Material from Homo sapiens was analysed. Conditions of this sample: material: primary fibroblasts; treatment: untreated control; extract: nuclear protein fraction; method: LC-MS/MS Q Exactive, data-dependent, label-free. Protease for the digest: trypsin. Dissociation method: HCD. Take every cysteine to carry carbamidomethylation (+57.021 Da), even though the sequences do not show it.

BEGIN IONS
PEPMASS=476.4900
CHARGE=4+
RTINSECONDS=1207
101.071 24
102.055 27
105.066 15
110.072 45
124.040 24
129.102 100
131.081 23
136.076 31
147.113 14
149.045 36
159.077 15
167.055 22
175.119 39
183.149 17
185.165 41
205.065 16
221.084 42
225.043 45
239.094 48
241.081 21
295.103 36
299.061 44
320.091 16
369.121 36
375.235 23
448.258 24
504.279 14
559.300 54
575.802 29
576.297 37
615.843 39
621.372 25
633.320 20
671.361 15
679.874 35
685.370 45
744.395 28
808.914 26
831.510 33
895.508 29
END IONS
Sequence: ASQEEQIARKEEELSR
Conf.: high, 90%
Elemental formula: C77H131N25O31; Calculated monoisotopic mass: 1901.9443 Da; Mass error: -7.0 ppm; Bond coverage: 10 of 15; Source protein: Periplakin (PPL, O60437); Residues: 1330-1345; Taxon: Homo sapiens; Precursor neutral mass: 1901.931 Da; Order taken from the database: A1-S2, A8-E11, L14-S15
Peak assignments: 101.071 [imm. Q], 102.055 [imm. E], 131.081 [a2+], 159.077 [b2+], 175.119 [y1+], 375.235 [y3+], 504.279 [y4+], 559.300 [y9++], 615.843 [y10++], 633.320 [y5+], 671.361 [y11-NH3++], 679.874 [y11++], 744.395 [y12++], 808.914 [y13++]